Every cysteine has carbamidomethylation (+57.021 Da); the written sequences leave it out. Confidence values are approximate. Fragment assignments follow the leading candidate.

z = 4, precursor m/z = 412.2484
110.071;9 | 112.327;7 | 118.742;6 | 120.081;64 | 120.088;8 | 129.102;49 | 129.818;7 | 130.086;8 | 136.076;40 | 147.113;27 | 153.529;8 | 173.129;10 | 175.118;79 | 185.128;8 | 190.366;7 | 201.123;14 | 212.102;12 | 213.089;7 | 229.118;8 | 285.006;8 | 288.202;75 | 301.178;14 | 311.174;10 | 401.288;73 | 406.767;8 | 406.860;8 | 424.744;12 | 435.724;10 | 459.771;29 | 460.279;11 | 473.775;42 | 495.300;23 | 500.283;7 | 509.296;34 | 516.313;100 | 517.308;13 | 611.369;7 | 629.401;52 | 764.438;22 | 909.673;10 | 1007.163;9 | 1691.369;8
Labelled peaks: 175.118 [y1 +R]; 288.202 [y2 +L]; 401.288 [y3 +L]; 516.313 [y4 +D]; 629.401 [y5 +L]; 473.775 [b8 2+]; 509.296 [b9 2+ +A]; 500.283 [b9-H2O 2+]; 185.128 [internal AL]; 201.123 [internal LD-CO]; 212.102 [internal PN]; 229.118 [internal LD]; 110.071 [imm(H)]
Proposed sequence: KEHKLPNVALDLLR [highly likely]
Elemental formula: C74H128N22O20
Share of listed intensity explained: 53%
Protein match: Myb-binding protein 1A (Mybbp1a, Q7TPV4)
Location: 258-271
Taxon: Mus musculus
Measured neutral mass: 1644.964 Da

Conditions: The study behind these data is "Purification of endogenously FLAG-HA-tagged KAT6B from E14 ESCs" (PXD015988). Biological source: Mus musculus. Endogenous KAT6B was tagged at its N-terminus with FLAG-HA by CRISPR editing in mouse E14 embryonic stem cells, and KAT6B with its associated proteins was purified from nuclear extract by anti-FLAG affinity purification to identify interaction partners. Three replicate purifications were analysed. Experimental condition: strain: E14 embryonic stem cells; material: nuclear extract; genotype: endogenous N-terminal FLAG-HA-tagged Kat6b; treatment: FLAG affinity purification, bait KAT6B; extract: anti-FLAG pull-down eluate, in-gel trypsin digest. The peptides result from digestion with trypsin. The instrument in this experiment was Orbitrap Fusion Lumos; ions were fragmented by HCD.